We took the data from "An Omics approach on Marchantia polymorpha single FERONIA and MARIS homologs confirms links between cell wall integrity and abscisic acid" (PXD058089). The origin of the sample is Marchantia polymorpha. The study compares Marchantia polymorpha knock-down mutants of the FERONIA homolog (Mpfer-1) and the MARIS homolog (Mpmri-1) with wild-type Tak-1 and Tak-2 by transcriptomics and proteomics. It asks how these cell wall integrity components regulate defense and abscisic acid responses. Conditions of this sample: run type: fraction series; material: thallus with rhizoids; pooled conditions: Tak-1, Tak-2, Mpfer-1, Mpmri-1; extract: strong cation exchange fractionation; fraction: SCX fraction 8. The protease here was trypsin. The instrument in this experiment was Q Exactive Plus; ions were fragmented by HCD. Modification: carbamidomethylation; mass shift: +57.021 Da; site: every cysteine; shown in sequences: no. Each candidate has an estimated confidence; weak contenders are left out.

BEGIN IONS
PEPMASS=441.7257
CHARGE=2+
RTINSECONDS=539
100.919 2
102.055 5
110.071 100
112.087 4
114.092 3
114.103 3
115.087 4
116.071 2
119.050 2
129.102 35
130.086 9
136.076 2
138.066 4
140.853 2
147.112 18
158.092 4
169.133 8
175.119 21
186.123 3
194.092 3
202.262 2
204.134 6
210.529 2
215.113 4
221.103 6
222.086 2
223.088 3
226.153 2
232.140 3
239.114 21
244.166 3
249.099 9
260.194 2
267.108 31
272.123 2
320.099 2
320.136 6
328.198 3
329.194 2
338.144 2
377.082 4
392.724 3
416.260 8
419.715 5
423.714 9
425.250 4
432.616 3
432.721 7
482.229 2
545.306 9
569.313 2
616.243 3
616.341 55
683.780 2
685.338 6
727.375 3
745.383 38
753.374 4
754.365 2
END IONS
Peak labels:
102.055 imm E
110.071 imm H
112.087 imm R-17
158.092 y1-17
175.119 y1
215.113 y2-17
232.140 y2
239.114 a2
249.099 b2-18
267.108 b2
272.123 AEA internal
320.136 b3-18
328.198 y3-17
338.144 b3
416.260 y4
432.721 prec-18^2
545.306 y5
616.341 y6
727.375 y7-18
745.383 y7
Best candidate: HEAEALGR
Match probability: 0.99
Modifications: none
Molecular formula: C36H59N13O13
Mass error: +1.5 ppm
Intensity explained: 65%
Bond coverage: 6 of 7
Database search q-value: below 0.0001
From protein: non-specific serine/threonine protein kinase (AXG93_1783s1100, A0A176VDI6)
Residues: 1127-1134
Neutral mass: 881.437 Da
Residues the ladder does not order: A5-L6